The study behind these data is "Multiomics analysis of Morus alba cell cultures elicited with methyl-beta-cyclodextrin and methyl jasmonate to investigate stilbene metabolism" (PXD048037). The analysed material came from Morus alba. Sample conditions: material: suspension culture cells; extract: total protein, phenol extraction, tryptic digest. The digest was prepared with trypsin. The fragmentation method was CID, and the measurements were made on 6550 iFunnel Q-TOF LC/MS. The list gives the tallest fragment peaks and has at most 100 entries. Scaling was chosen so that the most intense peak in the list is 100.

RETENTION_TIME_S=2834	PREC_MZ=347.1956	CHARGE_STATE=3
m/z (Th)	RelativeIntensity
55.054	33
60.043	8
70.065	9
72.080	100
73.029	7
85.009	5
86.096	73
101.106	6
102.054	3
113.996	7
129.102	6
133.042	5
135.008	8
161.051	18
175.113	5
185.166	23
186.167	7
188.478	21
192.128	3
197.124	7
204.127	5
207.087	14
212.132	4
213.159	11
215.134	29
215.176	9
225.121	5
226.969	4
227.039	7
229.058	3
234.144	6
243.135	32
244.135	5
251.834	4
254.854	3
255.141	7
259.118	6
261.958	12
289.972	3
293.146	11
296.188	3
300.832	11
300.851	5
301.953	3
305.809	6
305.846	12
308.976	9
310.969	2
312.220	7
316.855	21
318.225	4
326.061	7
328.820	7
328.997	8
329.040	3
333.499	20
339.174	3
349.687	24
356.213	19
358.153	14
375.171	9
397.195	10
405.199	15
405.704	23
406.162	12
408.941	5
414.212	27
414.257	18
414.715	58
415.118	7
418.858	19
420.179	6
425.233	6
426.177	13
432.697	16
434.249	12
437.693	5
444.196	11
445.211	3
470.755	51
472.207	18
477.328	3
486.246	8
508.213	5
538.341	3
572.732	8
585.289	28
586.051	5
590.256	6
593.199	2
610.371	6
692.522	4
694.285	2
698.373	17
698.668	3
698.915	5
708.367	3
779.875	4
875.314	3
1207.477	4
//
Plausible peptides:
- VLELLC[Carbamidomethyl]HR - 0.99
Elemental formula: C45H78N14O12S
Theoretical neutral mass: 1038.5644 Da
Explained intensity: 34%
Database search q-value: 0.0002
Neutral mass: 1038.565 Da
Peak labels: y3 +C[Carbamidomethyl]HR 472.207 | y4 +L 585.289 | y4^2 293.146 | y5 +L 698.373 | y5^2 349.687 | y6^2 +E 414.212 | y7^2 +L 470.755 | b2 +VL 213.159 | a2 185.166 | imm. V 72.080 | imm. L/I 86.096 | imm. E 102.054 | imm. C(cam) 133.042 | a2 iso1 186.167